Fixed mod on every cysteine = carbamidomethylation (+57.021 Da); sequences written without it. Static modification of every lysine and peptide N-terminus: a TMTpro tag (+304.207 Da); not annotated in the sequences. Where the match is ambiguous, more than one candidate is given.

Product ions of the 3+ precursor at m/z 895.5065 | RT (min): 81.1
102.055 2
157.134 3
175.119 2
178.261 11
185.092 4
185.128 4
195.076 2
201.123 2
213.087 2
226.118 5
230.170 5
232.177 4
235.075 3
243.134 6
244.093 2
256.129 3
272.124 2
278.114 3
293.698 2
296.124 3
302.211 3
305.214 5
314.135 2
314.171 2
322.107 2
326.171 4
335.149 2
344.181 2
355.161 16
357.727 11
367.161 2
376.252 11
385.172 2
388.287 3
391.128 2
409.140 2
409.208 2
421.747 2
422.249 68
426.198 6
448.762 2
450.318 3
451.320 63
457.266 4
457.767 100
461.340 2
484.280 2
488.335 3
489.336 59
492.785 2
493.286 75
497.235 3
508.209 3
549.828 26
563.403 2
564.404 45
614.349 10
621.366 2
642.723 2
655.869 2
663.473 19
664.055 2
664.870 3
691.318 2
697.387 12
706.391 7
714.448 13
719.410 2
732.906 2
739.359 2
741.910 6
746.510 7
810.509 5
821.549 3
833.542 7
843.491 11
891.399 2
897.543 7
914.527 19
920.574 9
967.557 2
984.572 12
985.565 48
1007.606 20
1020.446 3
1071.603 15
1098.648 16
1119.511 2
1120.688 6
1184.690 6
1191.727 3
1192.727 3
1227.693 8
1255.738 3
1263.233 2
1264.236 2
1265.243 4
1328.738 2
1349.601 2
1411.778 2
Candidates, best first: {"ALPQEAAIETTAISSSM(ox)VIK": "99%"}
Modified residues: oxidation on M17
Elemental formula: C105[13C]14H204N24[15N]4O38S
Calculated mass: 2683.4963 Da
Precursor mass error: +0.5 ppm
Share of listed intensity explained: 53%
Bonds covered: 17 of 19
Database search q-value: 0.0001
Protein: Titin (Ttn, A2ASS6)
Observed mass: 2683.498 Da
Peak assignments: y1 = 451.320, b2 = 489.336, b7 = 985.565, y2 = 564.404, y7-CH4SO = 1007.606, b6 = 914.527, y3 = 663.473, b8 = 1098.648, internal PQE = 355.161, y7 = 1071.603, b4 = 714.448, y6 = 984.572, b1 = 376.252, b5 = 843.491, y6-CH4SO = 920.574, b9 = 1227.693, y5-CH4SO = 833.542, y5 = 897.543, y4-CH4SO = 746.510, internal IE = 243.134, y8-CH4SO = 1120.688, y8 = 1184.690, internal PQEA = 426.198, y4 = 810.509, cleaved tag = 305.214, internal PQ = 226.118, internal AI = 185.128, internal IET-H2O = 326.171, internal AI-CO = 157.134, internal PQEAA = 497.235, internal SM(ox) = 235.075, y9-CH4SO 13C = 1192.727, y9-CH4SO = 1191.727, y6++ = 492.785, b7-H2O = 967.557, internal AIE = 314.171, imm. E = 102.055, a2 = 461.340, internal SSSM(ox) = 409.140, y6-NH3++ = 484.280, b10 = 1328.738, b11-H2O = 1411.778, internal EAA = 272.124, internal IS = 201.123, internal SSM(ox) = 322.107, internal IET = 344.181

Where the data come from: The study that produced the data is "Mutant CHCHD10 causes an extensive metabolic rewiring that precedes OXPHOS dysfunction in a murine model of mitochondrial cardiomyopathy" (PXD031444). Material from Mus musculus was analysed. Conditions of this sample: material: heart. Enzyme: trypsin. Mass spectrometer Orbitrap Fusion Lumos, fragmentation HCD.